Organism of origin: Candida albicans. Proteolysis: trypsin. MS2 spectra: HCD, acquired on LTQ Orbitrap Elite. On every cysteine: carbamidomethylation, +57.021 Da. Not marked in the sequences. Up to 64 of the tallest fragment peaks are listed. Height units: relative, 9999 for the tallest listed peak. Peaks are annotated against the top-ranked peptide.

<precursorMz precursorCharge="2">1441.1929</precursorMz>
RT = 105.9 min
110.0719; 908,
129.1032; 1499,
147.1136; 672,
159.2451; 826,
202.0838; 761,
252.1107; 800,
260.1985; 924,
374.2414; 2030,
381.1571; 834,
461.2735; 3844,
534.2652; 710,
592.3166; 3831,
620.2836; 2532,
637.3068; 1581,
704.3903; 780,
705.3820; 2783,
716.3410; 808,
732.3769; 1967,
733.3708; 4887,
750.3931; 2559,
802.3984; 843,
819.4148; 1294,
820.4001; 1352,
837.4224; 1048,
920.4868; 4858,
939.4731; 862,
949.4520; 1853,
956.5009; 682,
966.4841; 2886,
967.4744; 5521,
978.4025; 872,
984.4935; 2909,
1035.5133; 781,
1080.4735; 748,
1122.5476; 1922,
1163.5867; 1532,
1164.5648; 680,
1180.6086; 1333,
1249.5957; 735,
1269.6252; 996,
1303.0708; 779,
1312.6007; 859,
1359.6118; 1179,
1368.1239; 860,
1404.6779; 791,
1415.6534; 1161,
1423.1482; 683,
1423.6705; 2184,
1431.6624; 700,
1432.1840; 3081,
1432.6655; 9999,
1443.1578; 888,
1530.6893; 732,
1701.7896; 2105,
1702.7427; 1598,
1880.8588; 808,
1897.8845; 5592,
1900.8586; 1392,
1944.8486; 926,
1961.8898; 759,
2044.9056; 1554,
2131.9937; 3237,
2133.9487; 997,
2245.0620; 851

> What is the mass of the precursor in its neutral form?
The expression (m/z − 1.00728) × 2 evaluates to 2880.371 Da.

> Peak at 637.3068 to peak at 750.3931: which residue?
Delta = 113.0863; match: leucine or isoleucine (L/I) (residue mass 113.0841).

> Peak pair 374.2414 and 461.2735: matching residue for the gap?
The spacing comes out at 87.0321. That corresponds to serine (S), residue mass 87.0320.

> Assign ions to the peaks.
147.1136 [y1], 260.1985 [y2], 374.2414 [y3], 461.2735 [y4], 592.3166 [y5], 920.4868 [y8], 1035.5133 [y9], 1122.5476 [y10], 1269.6252 [y11], 1530.6893 [y13], 1701.7896 [y15], 1897.8845 [y17], 949.4520 [y17(2+)], 2131.9937 [y19], 2245.0620 [y20], 637.3068 [b5], 750.3931 [b6], 837.4224 [b7], 984.4935 [b8], 1180.6086 [b10], 1961.8898 [b17], 1368.1239 [b24(2+)], 129.1032 [y1-H2O], 1880.8588 [y17-NH3], 620.2836 [b5-NH3], 732.3769 [b6-H2O], 733.3708 [b6-NH3], 819.4148 [b7-H2O], 820.4001 [b7-NH3], 966.4841 [b8-H2O], 967.4744 [b8-NH3], 1163.5867 [b10-NH3], 1944.8486 [b17-NH3], 1080.4735 [b19-NH3(2+)], 1303.0708 [b23-NH3(2+)], 1359.6118 [b24-NH3(2+)], 956.5009 [a8], 1432.1840 [precursor-H2O(2+)], 1432.6655 [precursor-NH3(2+)], 202.0838 [int SN], 252.1107 [int NH], 110.0719 [immonium H]

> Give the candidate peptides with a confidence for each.
QKENHISFPVGNCTFSDSQIMSNLK 0.99

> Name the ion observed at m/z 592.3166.
What appears at m/z 592.3166 is y5, namely the last 5 residues (MSNLK), charge 1+.

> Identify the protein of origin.
Mitochondrial 54S ribosomal protein MRPL1 (CAALFM_C500030WA, A0A1D8PMT8), residues 207 to 231.

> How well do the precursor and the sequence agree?
Error +6.2 ppm vs. calculated m/z 1441.1840.

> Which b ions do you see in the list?
b5, b6, b7, b8, b10, b17 and b24.